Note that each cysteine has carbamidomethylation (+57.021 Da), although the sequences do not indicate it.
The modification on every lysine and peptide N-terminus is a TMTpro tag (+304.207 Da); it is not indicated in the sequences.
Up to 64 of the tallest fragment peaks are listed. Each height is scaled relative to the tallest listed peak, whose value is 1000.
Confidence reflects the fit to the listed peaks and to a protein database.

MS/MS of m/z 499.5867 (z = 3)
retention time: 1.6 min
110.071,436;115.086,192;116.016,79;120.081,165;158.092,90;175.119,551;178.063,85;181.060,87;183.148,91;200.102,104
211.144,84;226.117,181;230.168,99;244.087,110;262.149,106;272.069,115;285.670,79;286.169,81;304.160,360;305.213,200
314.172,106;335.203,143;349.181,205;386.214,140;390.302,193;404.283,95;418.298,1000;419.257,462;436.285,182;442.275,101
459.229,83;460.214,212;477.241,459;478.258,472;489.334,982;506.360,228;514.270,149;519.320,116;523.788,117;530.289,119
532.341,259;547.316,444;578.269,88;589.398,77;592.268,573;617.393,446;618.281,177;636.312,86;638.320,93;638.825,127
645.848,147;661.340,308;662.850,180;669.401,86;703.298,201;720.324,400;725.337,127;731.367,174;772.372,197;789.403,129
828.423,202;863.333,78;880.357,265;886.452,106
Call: LAQCQDQSSR 0.99
Modified residues: only the fixed ones | Theoretical neutral mass: 1495.7374 Da | Precursor error: +0.6 ppm | Explained intensity: 45% | Bonds covered: 9 of 9 | Protein match: Olfactomedin-like protein 3 (OLFML3, Q9NRN5) | Protein positions: 41-50 | Taxon: Homo sapiens | Neutral mass: 1495.738 Da
Assignments:
110.071,436 unknown;115.086,192 unknown;116.016,79 unknown;120.081,165 unknown;158.092,90 y1-17;175.119,551 y1;178.063,85 unknown;181.060,87 unknown;183.148,91 unknown;200.102,104 internal AQ
211.144,84 unknown;226.117,181 unknown;230.168,99 unknown;244.087,110 unknown;262.149,106 y2;272.069,115 unknown;285.670,79 unknown;286.169,81 unknown;304.160,360 unknown;305.213,200 cleaved tag
314.172,106 unknown;335.203,143 unknown;349.181,205 y3;386.214,140 unknown;390.302,193 a1;404.283,95 unknown;418.298,1000 b1;419.257,462 unknown;436.285,182 unknown;442.275,101 unknown
459.229,83 y4-18;460.214,212 y4-17;477.241,459 y4;478.258,472 unknown;489.334,982 b2;506.360,228 unknown;514.270,149 unknown;519.320,116 unknown;523.788,117 unknown;530.289,119 unknown
532.341,259 unknown;547.316,444 unknown;578.269,88 unknown;589.398,77 a3;592.268,573 y5;617.393,446 b3;618.281,177 unknown;636.312,86 unknown;638.320,93 unknown;638.825,127 unknown
645.848,147 unknown;661.340,308 unknown;662.850,180 unknown;669.401,86 unknown;703.298,201 y6-17;720.324,400 y6;725.337,127 unknown;731.367,174 unknown;772.372,197 unknown;789.403,129 unknown
828.423,202 unknown;863.333,78 y7-17;880.357,265 y7;886.452,106 unknown

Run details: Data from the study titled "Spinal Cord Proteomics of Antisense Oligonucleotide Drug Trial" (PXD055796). Organism of origin: Homo sapiens. Sample details: run type: fraction series; material: spinal cord tissue; extract: high-pH reversed-phase peptide fraction; fraction: 62. The sample was digested using trypsin. Spectra from Orbitrap Astral, fragmentation method HCD.